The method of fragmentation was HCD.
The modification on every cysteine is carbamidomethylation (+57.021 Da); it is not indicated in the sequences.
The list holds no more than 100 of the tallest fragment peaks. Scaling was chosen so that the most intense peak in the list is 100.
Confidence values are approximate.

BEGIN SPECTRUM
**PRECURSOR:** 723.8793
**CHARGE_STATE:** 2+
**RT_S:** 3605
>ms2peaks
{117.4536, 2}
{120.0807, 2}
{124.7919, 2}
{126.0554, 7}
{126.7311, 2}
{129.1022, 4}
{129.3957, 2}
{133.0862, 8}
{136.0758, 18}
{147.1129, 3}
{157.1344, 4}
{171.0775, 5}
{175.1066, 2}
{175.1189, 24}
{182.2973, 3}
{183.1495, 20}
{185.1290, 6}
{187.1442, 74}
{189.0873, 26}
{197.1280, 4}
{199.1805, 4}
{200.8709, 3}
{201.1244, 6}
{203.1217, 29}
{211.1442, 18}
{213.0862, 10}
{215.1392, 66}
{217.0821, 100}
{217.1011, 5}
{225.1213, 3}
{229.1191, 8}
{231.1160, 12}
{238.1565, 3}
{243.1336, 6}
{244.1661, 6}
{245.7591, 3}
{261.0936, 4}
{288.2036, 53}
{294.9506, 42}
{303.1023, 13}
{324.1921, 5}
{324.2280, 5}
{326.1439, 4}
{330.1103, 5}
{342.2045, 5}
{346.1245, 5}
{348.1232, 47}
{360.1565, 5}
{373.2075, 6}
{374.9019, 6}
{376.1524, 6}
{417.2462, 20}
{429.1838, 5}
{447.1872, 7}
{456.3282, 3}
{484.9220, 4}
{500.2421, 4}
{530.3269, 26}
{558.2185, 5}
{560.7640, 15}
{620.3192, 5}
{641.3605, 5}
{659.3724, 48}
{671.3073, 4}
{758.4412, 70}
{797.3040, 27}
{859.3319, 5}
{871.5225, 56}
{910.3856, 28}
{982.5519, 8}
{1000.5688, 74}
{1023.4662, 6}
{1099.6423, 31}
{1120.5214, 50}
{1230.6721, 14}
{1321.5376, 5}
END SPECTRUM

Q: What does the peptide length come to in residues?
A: Peptide length = 12 residues.

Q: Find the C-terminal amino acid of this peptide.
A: R, arginine.

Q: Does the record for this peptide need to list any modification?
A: Nope.

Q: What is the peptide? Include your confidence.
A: SEMVELVELEIR, 99%

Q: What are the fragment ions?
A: {"175.1189": "y1+", "288.2036": "y2+", "417.2462": "y3+", "530.3269": "y4+", "659.3724": "y5+", "758.4412": "y6+", "871.5225": "y7+", "1000.5688": "y8+", "1099.6423": "y9+", "1230.6721": "y10+", "217.0821": "b2+", "348.1232": "b3+", "447.1872": "b4+", "641.3605": "y5-H2O+", "982.5519": "y8-H2O+", "330.1103": "b3-H2O+", "429.1838": "b4-H2O+", "558.2185": "b5-H2O+", "671.3073": "b6-H2O+", "189.0873": "a2+", "201.1244": "internal VE-CO", "203.1217": "internal MV-CO", "215.1392": "internal EL-CO", "225.1213": "internal EL-H2O", "229.1191": "internal VE", "231.1160": "internal MV", "243.1336": "internal EL", "324.1921": "internal VEL-H2O", "342.2045": "internal VEL", "360.1565": "internal EMV"}

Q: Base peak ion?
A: It is b2+ at m/z 217.0821: the first 2 residues (SE), charge 1+.